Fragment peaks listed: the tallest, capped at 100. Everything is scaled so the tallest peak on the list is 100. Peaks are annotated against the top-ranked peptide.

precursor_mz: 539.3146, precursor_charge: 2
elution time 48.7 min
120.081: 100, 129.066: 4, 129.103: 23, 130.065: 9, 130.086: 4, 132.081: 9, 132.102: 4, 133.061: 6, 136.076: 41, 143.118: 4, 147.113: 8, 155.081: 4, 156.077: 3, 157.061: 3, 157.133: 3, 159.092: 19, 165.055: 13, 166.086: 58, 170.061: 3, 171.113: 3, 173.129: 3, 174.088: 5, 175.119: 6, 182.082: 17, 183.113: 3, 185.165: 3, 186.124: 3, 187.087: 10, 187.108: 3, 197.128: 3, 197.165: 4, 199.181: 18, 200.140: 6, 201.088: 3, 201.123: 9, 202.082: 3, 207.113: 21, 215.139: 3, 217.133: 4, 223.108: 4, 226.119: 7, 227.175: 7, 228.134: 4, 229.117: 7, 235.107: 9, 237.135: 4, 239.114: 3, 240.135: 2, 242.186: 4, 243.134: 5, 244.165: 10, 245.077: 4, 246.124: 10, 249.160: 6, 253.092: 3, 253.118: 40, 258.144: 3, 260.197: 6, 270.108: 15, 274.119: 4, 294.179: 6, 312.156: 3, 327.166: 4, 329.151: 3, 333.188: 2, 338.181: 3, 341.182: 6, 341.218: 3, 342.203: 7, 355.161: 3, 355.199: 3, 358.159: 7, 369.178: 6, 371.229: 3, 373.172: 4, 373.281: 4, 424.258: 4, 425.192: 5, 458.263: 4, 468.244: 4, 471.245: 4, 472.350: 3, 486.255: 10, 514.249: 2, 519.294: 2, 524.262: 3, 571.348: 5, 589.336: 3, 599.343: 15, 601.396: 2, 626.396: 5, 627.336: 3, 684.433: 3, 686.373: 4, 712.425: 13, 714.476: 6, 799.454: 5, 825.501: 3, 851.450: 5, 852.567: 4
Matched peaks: 120.081 imm F, 166.086 y1, 199.181 a2, 227.175 b2, 235.107 y2-H2O, 253.118 y2, 342.203 DIL internal, 355.161 KED-H2O internal, 358.159 EDI internal, 371.229 LKE internal, 373.172 KED internal, 471.245 EDIL internal, 486.255 LKED internal, 571.348 a5, 599.343 b5, 684.433 a6, 712.425 b6, 825.501 b7, 851.450 y7
Hits: {"ILKEDILSF": "95%"}
Modifications: none
Chemical formula: C51H84N10O15
Precursor error: +2.7 ppm
Matched intensity: 40%
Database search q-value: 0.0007
Species: Mus musculus
Specificity: one end was not made by the enzyme

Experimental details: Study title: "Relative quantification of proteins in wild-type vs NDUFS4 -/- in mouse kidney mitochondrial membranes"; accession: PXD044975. This sample is of Mus musculus origin. The peptides result from digestion with trypsin. The fragmentation method was HCD, and the measurements were made on Q Exactive HF.